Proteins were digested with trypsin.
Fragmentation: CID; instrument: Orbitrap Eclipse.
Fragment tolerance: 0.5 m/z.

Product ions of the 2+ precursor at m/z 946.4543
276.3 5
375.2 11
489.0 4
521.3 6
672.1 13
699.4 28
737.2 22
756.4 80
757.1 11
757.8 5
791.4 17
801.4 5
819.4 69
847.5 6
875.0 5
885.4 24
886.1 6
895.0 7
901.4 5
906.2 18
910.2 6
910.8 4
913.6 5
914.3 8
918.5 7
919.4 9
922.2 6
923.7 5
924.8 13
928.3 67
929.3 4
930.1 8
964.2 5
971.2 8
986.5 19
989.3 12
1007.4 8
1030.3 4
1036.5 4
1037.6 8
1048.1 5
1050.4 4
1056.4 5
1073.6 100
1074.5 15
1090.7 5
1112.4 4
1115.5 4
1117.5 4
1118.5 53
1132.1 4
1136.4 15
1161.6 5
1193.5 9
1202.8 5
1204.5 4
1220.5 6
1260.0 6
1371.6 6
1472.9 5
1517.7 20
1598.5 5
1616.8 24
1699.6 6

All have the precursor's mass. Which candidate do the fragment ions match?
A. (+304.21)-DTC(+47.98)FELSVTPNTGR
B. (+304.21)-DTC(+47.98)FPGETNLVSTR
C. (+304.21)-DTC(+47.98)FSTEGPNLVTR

Pick C, (+304.21)-DTC(+47.98)FSTEGPNLVTR. How many b and y ions does each candidate match? 8 for A, 12 for B and 20 for C.

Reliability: 90%
Peak assignments:
1073.6  y10
756.4  y7
819.4  b4
1118.5  b7-H2O
699.4  y6
1616.8  b12
885.4  y8
737.2  y13²⁺
1517.7  b11
986.5  y9
906.2  b5
791.4  a4
1136.4  b7
1074.5  y10 isotope
672.1  b3
989.3  b6-H2O
375.2  y3
1193.5  b8
1007.4  b6
1699.6  b13-H2O
1220.5  y11
521.3  b2
1371.6  y12
1056.4  y10-NH3
276.3  y2
801.4  b4-H2O
1202.8  y11-H2O